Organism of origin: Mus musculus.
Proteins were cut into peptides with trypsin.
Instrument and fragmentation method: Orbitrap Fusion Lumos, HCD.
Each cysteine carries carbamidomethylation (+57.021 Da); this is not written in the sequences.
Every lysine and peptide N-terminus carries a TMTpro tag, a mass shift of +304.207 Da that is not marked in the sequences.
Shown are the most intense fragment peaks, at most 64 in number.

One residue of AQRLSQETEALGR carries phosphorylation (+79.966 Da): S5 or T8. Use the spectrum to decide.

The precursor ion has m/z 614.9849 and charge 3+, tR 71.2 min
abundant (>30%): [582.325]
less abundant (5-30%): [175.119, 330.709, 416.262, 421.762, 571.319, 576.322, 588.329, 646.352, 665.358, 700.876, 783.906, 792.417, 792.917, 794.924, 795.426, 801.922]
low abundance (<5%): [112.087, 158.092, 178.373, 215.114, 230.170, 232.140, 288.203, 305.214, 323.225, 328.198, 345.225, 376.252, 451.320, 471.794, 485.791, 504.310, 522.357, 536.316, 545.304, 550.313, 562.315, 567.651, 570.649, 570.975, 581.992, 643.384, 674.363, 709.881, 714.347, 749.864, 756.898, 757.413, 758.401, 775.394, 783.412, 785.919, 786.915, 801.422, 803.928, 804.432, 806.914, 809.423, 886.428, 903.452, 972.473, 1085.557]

Ion evidence (y6 at 646.352, y7 at 775.394 and y8 at 903.452) fits S5, not T8. S5 is the modified position, so the peptide reads AQRLS(ph)QETEALGR.

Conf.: near certain, 99%
Fragment annotation: 582.325 -> prec-H3PO4^3+, 421.762 -> b5-H3PO4^2+, 665.358 -> b9-H3PO4^2+, 416.262 -> y4, 646.352 -> y6, 700.876 -> b10-H3PO4^2+, 330.709 -> b3^2+, 175.119 -> y1, 775.394 -> y7, 972.473 -> y9-H3PO4, 903.452 -> y8, 1085.557 -> y10-H3PO4, 376.252 -> b1, 643.384 -> b3-NH3, 158.092 -> y1-NH3, 215.114 -> y2-NH3, 485.791 -> b6-H3PO4^2+, 545.304 -> y5, 232.140 -> y2, 550.313 -> b7-H3PO4^2+, 305.214 -> cleaved tag, 886.428 -> y8-NH3, 504.310 -> b2, 757.413 -> b11-H3PO4^2+, 328.198 -> y3-NH3, 345.225 -> y3, 749.864 -> b10^2+, 112.087 -> immonium R-NH3, 714.347 -> b9^2+